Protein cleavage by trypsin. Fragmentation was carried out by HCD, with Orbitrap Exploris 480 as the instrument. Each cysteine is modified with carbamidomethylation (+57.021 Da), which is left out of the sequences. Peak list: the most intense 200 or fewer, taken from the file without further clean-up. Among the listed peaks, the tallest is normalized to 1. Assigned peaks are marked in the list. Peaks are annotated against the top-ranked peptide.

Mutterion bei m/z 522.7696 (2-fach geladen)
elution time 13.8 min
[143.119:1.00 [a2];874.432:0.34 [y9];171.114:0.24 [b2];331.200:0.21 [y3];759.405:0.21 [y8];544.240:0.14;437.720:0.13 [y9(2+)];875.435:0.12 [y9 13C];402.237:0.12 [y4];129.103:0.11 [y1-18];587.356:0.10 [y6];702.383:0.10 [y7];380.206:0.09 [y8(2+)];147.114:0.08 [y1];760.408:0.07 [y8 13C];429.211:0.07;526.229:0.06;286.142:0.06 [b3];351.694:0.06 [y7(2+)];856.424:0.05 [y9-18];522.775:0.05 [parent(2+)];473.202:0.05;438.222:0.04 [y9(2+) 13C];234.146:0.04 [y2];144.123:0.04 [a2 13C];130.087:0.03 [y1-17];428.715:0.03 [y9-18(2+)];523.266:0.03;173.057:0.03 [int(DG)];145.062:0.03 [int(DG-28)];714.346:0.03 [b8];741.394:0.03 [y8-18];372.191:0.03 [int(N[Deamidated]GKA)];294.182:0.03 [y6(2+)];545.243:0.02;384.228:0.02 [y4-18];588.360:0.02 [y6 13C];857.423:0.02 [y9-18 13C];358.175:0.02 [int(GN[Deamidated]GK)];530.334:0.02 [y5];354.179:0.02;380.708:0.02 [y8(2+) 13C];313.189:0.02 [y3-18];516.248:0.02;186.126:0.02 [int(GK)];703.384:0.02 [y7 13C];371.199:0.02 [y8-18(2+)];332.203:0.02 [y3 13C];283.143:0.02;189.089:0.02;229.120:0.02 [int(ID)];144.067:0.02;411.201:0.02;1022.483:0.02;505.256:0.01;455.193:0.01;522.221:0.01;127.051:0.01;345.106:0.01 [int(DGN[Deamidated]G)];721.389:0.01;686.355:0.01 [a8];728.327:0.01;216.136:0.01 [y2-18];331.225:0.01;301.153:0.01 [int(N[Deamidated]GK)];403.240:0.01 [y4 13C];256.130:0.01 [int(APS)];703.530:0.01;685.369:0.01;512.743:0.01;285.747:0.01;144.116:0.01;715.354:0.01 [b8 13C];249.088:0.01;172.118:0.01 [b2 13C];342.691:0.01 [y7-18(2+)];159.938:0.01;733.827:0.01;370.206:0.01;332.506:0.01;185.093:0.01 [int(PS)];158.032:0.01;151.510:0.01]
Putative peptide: GIDGN[Deamidated]GKAPSK (confident)
Modifications: deamidation on N5
Formula: C43H73N13O17
Calculated mass: 1043.5247 Da
Precursor mass error: -0.1 ppm
Explained intensity: 85%
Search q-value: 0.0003
Residues the ladder does not order: G1-I2